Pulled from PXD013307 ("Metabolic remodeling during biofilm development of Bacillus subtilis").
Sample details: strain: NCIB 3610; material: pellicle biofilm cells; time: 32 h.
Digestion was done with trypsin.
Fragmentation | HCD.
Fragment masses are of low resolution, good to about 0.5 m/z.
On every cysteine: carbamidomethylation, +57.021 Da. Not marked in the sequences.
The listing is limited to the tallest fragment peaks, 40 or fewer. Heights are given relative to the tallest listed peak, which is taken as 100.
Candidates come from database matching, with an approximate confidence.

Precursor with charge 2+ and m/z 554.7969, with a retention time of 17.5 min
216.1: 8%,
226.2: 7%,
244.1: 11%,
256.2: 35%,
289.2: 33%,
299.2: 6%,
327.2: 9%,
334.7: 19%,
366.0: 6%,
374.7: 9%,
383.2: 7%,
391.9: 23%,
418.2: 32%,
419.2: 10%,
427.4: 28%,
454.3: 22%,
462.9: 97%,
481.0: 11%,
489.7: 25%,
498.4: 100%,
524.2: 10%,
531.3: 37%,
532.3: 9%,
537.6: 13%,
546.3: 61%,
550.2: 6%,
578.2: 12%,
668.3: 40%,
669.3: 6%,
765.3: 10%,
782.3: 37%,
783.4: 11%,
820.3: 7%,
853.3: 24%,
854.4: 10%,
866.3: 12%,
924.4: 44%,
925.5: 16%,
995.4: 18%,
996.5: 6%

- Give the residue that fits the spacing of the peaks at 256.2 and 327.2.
  Between the peaks lies a gap of 71.0, matching alanine (A), for which the residue mass is 71.0.

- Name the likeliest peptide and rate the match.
    IAAANHIENR (very high)

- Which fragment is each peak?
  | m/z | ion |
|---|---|
| 289.2 | y2 |
| 418.2 | y3 |
| 531.3 | y4 |
| 668.3 | y5 |
| 334.7 | y5 2+ |
| 782.3 | y6 |
| 391.9 | y6 2+ |
| 853.3 | y7 |
| 427.4 | y7 2+ |
| 924.4 | y8 |
| 462.9 | y8 2+ |
| 995.4 | y9 |
| 498.4 | y9 2+ |
| 256.2 | b3 |
| 327.2 | b4 |
| 578.2 | b6 |
| 820.3 | b8 |
| 765.3 | y6-NH3 |
| 299.2 | a4 |
| 550.2 | a6 |
| 419.2 | y3 iso1 |
| 532.3 | y4 iso1 |
| 669.3 | y5 iso1 |
| 783.4 | y6 iso1 |
| 854.4 | y7 iso1 |
| 925.5 | y8 iso1 |
| 996.5 | y9 iso1 |